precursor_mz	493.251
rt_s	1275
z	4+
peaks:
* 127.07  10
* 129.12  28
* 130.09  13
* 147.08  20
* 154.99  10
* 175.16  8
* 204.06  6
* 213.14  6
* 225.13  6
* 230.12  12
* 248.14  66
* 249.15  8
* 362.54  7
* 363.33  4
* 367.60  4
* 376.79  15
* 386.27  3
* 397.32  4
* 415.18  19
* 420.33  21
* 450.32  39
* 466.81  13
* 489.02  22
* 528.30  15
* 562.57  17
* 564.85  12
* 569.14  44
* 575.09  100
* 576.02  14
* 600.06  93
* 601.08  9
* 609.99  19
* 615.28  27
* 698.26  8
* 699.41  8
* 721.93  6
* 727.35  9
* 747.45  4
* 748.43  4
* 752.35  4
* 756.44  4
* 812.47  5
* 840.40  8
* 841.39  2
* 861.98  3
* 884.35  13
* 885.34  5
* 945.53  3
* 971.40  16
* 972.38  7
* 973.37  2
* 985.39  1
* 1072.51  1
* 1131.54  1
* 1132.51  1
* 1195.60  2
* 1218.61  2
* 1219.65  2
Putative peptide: RSNGLSHSWSERIPDTK
Probability: 99%
Modified residues: none; Calculated monoisotopic mass: 1968.9766 Da; Bonds covered: 9 of 16; Species: Mus musculus; Precursor neutral mass: 1968.975 Da
Peak annotations:
  575.09 b15^3
  248.14 y2
  129.12 a1 or y1-H2O
  615.28 b6
  489.02 prec-H2O^4
  420.33 b8^2
  147.08 y1
  609.99 y10^2
  415.18 b4
  528.30 b5
  376.79 b7^2
  466.81 b12^3
  230.12 y2-H2O
  840.40 y7-H2O
  721.93 y12^2
  752.35 b7
  861.98 b15^2
  945.53 y8
  1218.61 y10
  1219.65 y10 isotope
  1131.54 y9
  1132.51 y9 isotope

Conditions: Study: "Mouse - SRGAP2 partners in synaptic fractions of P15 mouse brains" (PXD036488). The biological material was derived from Mus musculus. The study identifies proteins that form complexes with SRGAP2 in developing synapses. Conditions of this sample: strain: Swiss; material: brain synaptic membrane fraction; time: postnatal day 15; extract: co-immunoprecipitation, on-bead tryptic digest. The enzyme used for digestion was trypsin. The fragmentation method was HCD, and the measurements were made on Orbitrap Fusion. Fragments were measured at unit resolution, so match them within 0.5 m/z.